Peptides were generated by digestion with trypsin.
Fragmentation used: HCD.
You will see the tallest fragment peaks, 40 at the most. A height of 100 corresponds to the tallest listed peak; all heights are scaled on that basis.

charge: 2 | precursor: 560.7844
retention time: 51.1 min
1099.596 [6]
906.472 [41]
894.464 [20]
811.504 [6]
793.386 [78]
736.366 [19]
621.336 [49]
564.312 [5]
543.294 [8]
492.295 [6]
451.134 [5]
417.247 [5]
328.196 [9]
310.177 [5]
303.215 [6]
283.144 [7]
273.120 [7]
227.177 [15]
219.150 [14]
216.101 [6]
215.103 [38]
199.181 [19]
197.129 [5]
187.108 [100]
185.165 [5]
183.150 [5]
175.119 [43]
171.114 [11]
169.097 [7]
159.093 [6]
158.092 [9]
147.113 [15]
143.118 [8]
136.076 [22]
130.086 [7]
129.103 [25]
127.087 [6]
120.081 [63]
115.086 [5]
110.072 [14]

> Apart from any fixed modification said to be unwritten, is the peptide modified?
None.

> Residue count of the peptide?
Length: 10 residues.

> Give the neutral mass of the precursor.
That works out to 1119.554 Da: (m/z − 1.00728) × 2.

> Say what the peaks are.
ion	m/z
y1	175.119
y3	417.247
y4	564.312
y5	621.336
y6	736.366
y7	793.386
y8	906.472
b2	215.103
y1-NH3	158.092
b3-H2O	310.177
a2	187.108
internal LG-CO	143.118
internal LG	171.114
Imm-F	120.081

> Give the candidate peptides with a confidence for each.
DVLGDGFLER, almost certain

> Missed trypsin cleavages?
None.

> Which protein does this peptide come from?
Glycosyltransferase (LOC123137106, A0A3B5Z1J3), residues 332 to 341.

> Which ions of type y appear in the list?
y1, y3, y4, y5, y6, y7 and y8.